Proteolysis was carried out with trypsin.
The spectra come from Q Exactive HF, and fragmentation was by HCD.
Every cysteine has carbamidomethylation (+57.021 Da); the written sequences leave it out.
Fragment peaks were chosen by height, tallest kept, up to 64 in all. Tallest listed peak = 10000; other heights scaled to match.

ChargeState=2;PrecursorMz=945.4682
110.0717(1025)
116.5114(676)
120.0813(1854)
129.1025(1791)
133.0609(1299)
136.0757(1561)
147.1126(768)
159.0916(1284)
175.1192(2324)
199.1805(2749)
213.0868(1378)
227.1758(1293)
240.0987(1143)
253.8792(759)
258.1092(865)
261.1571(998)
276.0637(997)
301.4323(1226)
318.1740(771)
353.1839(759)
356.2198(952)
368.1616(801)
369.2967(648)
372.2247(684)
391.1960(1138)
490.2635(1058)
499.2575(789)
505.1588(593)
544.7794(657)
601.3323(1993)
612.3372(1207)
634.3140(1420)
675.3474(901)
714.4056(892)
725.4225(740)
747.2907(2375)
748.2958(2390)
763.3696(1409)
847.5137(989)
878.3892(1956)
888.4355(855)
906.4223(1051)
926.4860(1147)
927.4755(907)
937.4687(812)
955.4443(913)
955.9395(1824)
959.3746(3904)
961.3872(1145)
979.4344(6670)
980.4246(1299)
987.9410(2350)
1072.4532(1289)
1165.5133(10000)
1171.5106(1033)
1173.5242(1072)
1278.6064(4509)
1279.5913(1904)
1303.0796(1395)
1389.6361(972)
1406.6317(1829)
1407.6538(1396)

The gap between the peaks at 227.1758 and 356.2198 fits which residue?
The residue matching the gap of 129.0440 is glutamate (E), residue mass 129.0426.

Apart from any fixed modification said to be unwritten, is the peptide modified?
No, none.

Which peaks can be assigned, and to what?
159.09,imm. W
175.12,y(1)
199.18,a(2)
227.18,b(2)
240.10,int(EQ-H2O)
258.11,int(EQ)
356.22,b(3)
391.20,y(3)
490.26,y(4)
612.34,b(5)
634.31,y(6)
725.42,b(6)
763.37,y(7)
878.39,y(8)
979.43,y(9)
1165.51,y(10)
1278.61,y(11)
1389.64,y(12)-NH3

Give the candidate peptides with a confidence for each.
LIEQQLWTDEGSVSER
ID confidence: 99%

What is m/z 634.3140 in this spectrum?
The m/z 634.3140 peak is y(6), meaning the last 6 residues (GSVSER), charge 1+.